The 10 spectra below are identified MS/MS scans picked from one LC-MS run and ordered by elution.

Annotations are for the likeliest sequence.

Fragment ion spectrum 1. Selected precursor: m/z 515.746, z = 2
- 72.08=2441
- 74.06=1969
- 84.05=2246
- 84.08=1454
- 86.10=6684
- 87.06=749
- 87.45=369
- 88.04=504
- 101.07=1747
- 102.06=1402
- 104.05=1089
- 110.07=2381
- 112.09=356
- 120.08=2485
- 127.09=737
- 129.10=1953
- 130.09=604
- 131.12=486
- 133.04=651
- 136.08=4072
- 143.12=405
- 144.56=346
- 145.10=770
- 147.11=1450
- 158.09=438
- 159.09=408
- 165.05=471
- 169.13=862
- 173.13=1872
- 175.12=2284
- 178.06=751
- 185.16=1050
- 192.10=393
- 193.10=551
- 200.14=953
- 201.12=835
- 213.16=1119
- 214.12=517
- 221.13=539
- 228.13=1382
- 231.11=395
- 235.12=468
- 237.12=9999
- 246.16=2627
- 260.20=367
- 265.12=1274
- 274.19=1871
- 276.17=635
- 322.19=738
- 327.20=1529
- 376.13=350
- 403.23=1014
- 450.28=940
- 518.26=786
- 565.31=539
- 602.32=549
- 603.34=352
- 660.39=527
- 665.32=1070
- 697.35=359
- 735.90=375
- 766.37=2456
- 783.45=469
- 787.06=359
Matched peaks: 175.12 [y1] | 274.19 [y2] | 403.23 [y3] | 518.26 [y4] | 665.32 [y5] | 766.37 [y6] | 265.12 [b2] | 158.09 [y1-NH3] | 74.06 [a1] | 237.12 [a2] | 72.08 [V immonium] | 84.05 [E-H2O immonium] | 88.04 [D immonium] | 102.06 [E immonium] | 112.09 [R-NH3 immonium] | 120.08 [F immonium] | 136.08 [Y immonium]
Top hit: TYTFDEVR
P(correct): 99%
Alternatives: nothing close
Formula: C46H67N11O16
Backbone bonds with an ion: 6 of 7

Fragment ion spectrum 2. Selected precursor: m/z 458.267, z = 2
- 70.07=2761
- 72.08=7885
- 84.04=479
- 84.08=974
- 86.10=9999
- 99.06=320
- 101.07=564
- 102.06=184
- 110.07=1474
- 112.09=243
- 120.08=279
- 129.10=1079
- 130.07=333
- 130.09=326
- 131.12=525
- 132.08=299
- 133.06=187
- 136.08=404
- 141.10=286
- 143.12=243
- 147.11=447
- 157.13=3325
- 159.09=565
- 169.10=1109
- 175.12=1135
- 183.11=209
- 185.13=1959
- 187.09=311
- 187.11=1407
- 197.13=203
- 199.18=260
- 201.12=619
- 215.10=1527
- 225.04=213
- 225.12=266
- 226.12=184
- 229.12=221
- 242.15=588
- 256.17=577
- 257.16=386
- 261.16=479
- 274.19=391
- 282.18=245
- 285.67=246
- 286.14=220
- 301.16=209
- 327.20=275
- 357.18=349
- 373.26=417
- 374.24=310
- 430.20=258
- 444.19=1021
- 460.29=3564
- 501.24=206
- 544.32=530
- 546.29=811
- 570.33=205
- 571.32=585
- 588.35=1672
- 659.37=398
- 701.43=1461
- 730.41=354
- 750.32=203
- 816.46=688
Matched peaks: 175.12 [y1] | 274.19 [y2] | 373.26 [y3] | 460.29 [y4] | 588.35 [y5] | 701.43 [y6] | 816.46 [y7] | 215.10 [b2] | 257.16 [y2-NH3] | 570.33 [y5-H2O] | 571.32 [y5-NH3] | 285.67 [y5-H2O++] | 187.11 [a2] | 201.12 [DL-CO internal] | 229.12 [DL internal] | 242.15 [LQ internal] | 357.18 [DLQ internal] | 72.08 [V immonium] | 84.04 [Q-NH3 immonium] | 86.10 [L/I immonium] | 101.07 [Q immonium] | 112.09 [R-NH3 immonium]
Top hit: VDLQSVVR
P(correct): 99%
Alternatives: nothing close
Formula: C39H70N12O13
Backbone bonds with an ion: 7 of 7

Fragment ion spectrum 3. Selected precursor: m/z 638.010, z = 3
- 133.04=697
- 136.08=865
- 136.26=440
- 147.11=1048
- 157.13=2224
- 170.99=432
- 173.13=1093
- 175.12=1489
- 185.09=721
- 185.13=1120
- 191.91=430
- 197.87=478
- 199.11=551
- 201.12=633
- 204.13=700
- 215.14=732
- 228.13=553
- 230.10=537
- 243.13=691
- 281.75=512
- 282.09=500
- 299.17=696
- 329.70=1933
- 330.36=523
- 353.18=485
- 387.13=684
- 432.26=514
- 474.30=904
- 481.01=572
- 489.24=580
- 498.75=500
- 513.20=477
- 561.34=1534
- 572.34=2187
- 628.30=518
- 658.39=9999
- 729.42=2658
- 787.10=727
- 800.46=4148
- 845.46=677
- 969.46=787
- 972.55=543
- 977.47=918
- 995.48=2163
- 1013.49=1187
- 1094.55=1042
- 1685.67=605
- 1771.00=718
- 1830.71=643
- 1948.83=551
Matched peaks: 175.12 [y1] | 474.30 [y4] | 561.34 [y5] | 658.39 [y6] | 329.70 [y6++] | 729.42 [y7] | 800.46 [y8] | 185.13 [b2] | 1013.49 [b10] | 995.48 [b10-H2O] | 1094.55 [b11-H2O] | 157.13 [a2] | 173.13 [LS-CO internal] | 185.09 [PS internal] | 201.12 [LS internal]
Top hit: ALSTSHVDTTVAAPSSVLR
P(correct): 90%
Alternatives: nothing close
Formula: C81H138N24O29
Backbone bonds with an ion: 8 of 18

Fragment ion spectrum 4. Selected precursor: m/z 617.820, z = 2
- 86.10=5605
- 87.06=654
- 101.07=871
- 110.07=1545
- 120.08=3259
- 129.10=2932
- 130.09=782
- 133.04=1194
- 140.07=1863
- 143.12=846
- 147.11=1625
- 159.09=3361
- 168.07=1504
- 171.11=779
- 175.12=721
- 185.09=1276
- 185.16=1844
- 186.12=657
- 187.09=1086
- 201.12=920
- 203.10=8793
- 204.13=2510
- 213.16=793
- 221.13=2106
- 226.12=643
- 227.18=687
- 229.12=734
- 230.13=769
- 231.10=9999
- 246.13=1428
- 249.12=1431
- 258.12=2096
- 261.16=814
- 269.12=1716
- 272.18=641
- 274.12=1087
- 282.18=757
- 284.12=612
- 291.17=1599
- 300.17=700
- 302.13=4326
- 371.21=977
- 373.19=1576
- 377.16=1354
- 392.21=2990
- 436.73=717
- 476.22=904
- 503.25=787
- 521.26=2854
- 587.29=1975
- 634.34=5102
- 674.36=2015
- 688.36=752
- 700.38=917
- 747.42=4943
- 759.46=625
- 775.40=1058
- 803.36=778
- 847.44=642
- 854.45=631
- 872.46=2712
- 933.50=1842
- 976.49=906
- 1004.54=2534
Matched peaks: 147.11 [y1] | 204.13 [y2] | 291.17 [y3] | 392.21 [y4] | 521.26 [y5] | 634.34 [y6] | 747.42 [y7] | 933.50 [y8] | 1004.54 [y9] | 231.10 [b2] | 302.13 [b3] | 129.10 [y1-H2O] | 130.09 [y1-NH3] | 186.12 [y2-H2O] | 503.25 [y5-H2O] | 284.12 [b3-H2O] | 203.10 [a2] | 227.18 [LL internal] | 230.13 [AW-CO internal] | 258.12 [AW internal] | 272.18 [WL-CO internal] | 300.17 [WL internal] | 371.21 [AWL internal] | 86.10 [L/I immonium] | 159.09 [W immonium]
Top hit: TEAWLLETSGK
P(correct): 99%
Alternatives: nothing close
Formula: C55H87N13O19
Backbone bonds with an ion: 9 of 10

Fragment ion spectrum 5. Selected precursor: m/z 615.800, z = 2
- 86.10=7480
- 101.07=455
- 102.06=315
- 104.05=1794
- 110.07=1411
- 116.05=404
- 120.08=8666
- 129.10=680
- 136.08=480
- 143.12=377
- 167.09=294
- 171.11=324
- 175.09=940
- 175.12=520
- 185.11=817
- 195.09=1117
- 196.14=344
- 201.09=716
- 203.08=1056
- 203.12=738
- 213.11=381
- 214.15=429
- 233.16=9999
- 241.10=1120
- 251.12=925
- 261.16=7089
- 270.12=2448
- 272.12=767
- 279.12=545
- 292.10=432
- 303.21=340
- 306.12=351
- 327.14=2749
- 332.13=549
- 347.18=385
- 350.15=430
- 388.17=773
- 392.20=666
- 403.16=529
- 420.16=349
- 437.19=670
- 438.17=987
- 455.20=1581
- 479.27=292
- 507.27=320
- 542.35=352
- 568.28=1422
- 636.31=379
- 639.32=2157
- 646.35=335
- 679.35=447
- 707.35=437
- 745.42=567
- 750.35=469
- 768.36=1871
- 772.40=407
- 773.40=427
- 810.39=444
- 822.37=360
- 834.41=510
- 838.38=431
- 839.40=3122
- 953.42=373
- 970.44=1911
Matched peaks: 270.12 [y2] | 327.14 [y3] | 455.20 [y4] | 568.28 [y5] | 639.32 [y6] | 768.36 [y7] | 839.40 [y8] | 970.44 [y9] | 261.16 [b2] | 392.20 [b3] | 437.19 [y4-H2O] | 438.17 [y4-NH3] | 750.35 [y7-H2O] | 822.37 [y8-NH3] | 953.42 [y9-NH3] | 233.16 [a2] | 167.09 [GH-CO internal] | 175.09 [MA-CO internal] | 195.09 [GH internal] | 201.09 [AE internal] | 203.08 [MA internal] | 251.12 [FM-CO internal] | 272.12 [AEA internal] | 279.12 [FM internal] | 332.13 [MAE internal] | 350.15 [FMA internal] | 403.16 [MAEA internal] | 86.10 [L/I immonium] | 101.07 [Q immonium] | 102.06 [E immonium] | 104.05 [M immonium] | 110.07 [H immonium] | 120.08 [F immonium]
Top hit: LFMAEALQGHN
P(correct): 99%
Alternatives: nothing close
Formula: C54H83N15O16S
Backbone bonds with an ion: 8 of 10

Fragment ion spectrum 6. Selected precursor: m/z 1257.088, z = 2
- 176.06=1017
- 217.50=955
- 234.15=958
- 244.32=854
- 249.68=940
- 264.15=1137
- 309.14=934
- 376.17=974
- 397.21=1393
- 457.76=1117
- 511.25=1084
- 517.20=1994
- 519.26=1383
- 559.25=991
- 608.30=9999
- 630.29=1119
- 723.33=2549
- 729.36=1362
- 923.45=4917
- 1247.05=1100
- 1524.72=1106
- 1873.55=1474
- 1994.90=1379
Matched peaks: 234.15 [y2] | 397.21 [y3] | 511.25 [y4] | 608.30 [y5] | 723.33 [y6] | 923.45 [y8] | 1524.72 [y13] | 1994.90 [y18] | 519.26 [b5] | 559.25 [b6-NH3] | 630.29 [b7-NH3] | 729.36 [b8-NH3]
Top hit: LGNYAGAVQDC[Carbamidomethyl]EQAISIDPNYSK
P(correct): 90%
Alternatives: nothing close
Formula: C107H165N29O39S
Backbone bonds with an ion: 8 of 22

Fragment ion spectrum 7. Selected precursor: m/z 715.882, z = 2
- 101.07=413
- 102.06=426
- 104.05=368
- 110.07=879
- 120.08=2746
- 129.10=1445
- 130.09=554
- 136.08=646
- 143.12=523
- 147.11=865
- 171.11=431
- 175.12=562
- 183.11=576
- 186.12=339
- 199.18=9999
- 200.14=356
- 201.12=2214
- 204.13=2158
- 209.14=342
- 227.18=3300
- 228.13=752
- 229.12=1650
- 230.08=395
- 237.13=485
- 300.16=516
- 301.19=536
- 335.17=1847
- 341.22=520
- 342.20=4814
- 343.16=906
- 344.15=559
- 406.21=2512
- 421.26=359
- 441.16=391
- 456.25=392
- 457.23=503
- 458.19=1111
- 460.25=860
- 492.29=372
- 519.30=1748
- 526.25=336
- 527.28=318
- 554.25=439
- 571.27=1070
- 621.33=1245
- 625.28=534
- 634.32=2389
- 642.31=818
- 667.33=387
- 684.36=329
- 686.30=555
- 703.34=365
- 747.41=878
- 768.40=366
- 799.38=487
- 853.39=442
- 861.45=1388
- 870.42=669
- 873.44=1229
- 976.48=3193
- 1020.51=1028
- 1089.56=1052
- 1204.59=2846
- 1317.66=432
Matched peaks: 147.11 [y1] | 204.13 [y2] | 335.17 [y3] | 406.21 [y4] | 519.30 [y5] | 634.32 [y6] | 747.41 [y7] | 861.45 [y8] | 976.48 [y9] | 1089.56 [y10] | 1204.59 [y11] | 1317.66 [y12] | 227.18 [b2] | 342.20 [b3] | 684.36 [b6] | 129.10 [y1-H2O] | 130.09 [y1-NH3] | 186.12 [y2-H2O] | 667.33 [b6-NH3] | 199.18 [a2] | 200.14 [NI-CO internal] | 201.12 [LD-CO internal] | 228.13 [NI internal] | 229.12 [LD internal] | 230.08 [DN internal] | 300.16 [DLA internal] | 343.16 [IDN internal] | 344.15 [DID internal] | 456.25 [IDNI internal] | 457.23 [LDID internal] | 458.19 [DIDN internal] | 104.05 [M immonium]
Top hit: ILDIDNIDLAMGK
P(correct): 99%
Alternatives: nothing close
Formula: C62H107N15O21S
Backbone bonds with an ion: 12 of 12

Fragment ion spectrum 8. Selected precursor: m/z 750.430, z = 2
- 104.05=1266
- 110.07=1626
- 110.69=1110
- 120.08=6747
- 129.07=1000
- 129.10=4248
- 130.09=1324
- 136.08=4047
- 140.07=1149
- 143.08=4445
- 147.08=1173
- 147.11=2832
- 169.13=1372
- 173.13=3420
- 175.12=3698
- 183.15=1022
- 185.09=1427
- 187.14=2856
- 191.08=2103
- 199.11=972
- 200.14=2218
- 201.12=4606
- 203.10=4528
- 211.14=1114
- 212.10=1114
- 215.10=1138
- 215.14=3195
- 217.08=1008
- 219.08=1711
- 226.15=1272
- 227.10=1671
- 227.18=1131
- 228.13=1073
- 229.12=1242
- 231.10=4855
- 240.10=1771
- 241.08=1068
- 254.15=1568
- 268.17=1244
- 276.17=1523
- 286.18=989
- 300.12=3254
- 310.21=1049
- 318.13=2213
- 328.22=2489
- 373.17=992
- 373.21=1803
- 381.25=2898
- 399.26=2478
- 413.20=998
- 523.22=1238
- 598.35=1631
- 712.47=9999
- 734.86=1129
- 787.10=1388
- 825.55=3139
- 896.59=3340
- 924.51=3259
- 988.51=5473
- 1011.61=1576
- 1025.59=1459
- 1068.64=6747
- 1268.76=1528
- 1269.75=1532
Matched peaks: 175.12 [y1] | 276.17 [y2] | 712.47 [y6] | 825.55 [y7] | 896.59 [y8] | 1011.61 [y9] | 1068.64 [y10] | 1268.76 [y12] | 231.10 [b2] | 318.13 [b3] | 300.12 [b3-H2O] | 413.20 [b4-H2O] | 203.10 [a2] | 310.21 [IIT-H2O internal] | 328.22 [IIT internal] | 373.17 [SLGD internal] | 1269.75 [y12 isotope]
Top hit: TESLGDALPLIITR with an M+1 precursor
P(correct): 90%
Alternatives: nothing close
Formula: C66H115N17O22
Backbone bonds with an ion: 9 of 13

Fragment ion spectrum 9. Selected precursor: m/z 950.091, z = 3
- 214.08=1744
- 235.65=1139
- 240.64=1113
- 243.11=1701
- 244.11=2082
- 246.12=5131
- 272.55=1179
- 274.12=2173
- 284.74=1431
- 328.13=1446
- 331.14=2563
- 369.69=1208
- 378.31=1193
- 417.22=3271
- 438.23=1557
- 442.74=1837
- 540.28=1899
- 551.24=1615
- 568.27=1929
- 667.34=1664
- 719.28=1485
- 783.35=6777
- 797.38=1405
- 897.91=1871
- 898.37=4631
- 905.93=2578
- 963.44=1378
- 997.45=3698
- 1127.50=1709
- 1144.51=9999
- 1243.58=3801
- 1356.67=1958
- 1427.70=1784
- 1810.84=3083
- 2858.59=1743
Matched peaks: 417.22 [y3] | 783.35 [y6] | 898.37 [y7] | 997.45 [y8] | 1144.51 [y9] | 1243.58 [y10] | 1356.67 [y11] | 1427.70 [y12] | 1810.84 [y16] | 905.93 [y16++] | 274.12 [b2] | 331.14 [b3] | 246.12 [a2] | 243.11 [NQ internal] | 244.11 [WG internal] | 568.27 [PDGNAL internal]
Top hit: SWGEGWGFMPDGNALVFVDNHDNQR
P(correct): 90%
Alternatives: nothing close
Formula: C126H174N36O39S
Backbone bonds with an ion: 11 of 24

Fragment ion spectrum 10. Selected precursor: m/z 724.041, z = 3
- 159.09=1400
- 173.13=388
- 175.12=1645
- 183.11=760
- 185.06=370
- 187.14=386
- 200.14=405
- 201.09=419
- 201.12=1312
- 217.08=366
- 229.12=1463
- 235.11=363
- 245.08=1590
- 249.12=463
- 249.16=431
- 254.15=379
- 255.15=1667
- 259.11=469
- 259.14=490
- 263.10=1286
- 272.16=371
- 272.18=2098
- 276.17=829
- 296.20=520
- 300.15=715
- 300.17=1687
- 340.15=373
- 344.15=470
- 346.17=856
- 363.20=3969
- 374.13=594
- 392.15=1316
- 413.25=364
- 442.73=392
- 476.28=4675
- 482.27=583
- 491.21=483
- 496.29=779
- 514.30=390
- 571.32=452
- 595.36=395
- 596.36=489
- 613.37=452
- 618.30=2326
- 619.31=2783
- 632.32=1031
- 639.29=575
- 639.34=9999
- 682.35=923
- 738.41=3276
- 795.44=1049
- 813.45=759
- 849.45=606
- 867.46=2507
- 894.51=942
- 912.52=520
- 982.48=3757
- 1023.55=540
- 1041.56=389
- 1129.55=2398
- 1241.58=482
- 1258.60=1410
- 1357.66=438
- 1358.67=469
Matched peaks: 175.12 [y1] | 276.17 [y2] | 363.20 [y3] | 476.28 [y4] | 639.34 [y5] | 738.41 [y6] | 867.46 [y7] | 982.48 [y8] | 1129.55 [y9] | 1258.60 [y10] | 1357.66 [y11] | 300.17 [b2] | 413.25 [b3] | 514.30 [b4] | 613.37 [b5] | 813.45 [b7] | 912.52 [b8] | 1041.56 [b9] | 259.14 [y2-NH3] | 346.17 [y3-NH3] | 849.45 [y7-H2O] | 496.29 [b4-H2O] | 595.36 [b5-H2O] | 795.44 [b7-H2O] | 894.51 [b8-H2O] | 1023.55 [b9-H2O] | 272.18 [a2] | 173.13 [TV-CO internal] | 183.11 [TV-H2O internal] | 201.09 [AE internal] | 201.12 [TV internal] | 217.08 [DE-CO internal] | 229.12 [EV internal] | 235.11 [FD-CO internal] | 245.08 [DE internal] | 254.15 [TVA-H2O internal] | 263.10 [FD internal] | 272.16 [TVA internal] | 300.15 [VAE internal] | 344.15 [DEV internal] | 374.13 [EFD-H2O internal] | 392.15 [EFD internal] | 491.21 [VEFD internal] | 159.09 [W immonium] | 1358.67 [y11 isotope]
Top hit: WLLTVAEVEFDEVYLSTR
P(correct): 99%
Alternatives: nothing close
Formula: C101H152N22O31
Backbone bonds with an ion: 15 of 17

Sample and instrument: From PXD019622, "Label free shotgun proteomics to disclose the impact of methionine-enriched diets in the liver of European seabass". Origin (species): Dicentrarchus labrax. Liver protein extracted in urea/thiourea/CHAPS, 2-D cleanup, SP3 preparation, Trypsin/LysC digestion; nanoLC on 50 cm C18 EASY-Spray column coupled to Q Exactive, positive DDA top-10 HCD; TOP3 precursor-intensity label-free quantification. The sample: material: liver; time: 85 days of feeding. Enzyme used for proteolysis: trypsin. Mass spectrometer: Q Exactive.